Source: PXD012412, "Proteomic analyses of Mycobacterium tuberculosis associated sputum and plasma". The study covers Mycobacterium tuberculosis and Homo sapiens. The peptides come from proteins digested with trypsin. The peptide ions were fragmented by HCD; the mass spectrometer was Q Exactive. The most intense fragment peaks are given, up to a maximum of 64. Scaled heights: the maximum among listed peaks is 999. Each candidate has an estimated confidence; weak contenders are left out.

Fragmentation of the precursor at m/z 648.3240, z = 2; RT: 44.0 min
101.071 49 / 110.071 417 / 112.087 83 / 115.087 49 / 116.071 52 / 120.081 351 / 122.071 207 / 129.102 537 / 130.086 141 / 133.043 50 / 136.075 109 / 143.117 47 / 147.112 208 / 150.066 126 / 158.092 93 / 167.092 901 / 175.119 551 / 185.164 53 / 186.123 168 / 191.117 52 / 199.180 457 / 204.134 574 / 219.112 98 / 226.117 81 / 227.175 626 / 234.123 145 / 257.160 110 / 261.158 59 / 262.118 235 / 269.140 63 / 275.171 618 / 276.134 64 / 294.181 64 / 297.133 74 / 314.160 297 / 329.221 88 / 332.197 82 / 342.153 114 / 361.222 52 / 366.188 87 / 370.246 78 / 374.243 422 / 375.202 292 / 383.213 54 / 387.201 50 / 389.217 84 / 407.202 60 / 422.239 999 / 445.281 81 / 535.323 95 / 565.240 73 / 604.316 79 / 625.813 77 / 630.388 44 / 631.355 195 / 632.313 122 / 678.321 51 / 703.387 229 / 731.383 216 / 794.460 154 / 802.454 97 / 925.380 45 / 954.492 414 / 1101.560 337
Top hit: H(cam)FC(cam)GGALIHAR (0.70) / (cam)-HFC(cam)GGALIHAR (0.15)
Source protein: Azurocidin (AZU1, P20160)
Residues: 50-60
Species: Homo sapiens
Annotated peaks (best match): 167.092: a1 | 175.119: y1 | 110.071: Imm-H | 954.492: y9 | 120.081: Imm-F | 1101.560: y10 | 314.160: a2 | 794.460: y8 | 342.153: b2 | 158.092: y1-17 | 366.188: y3-17 | 389.217: y8-17^2 | 112.087: Imm-R-17 | 332.197: y6-17^2 | 383.213: y3 | 133.043: Imm-C(cam)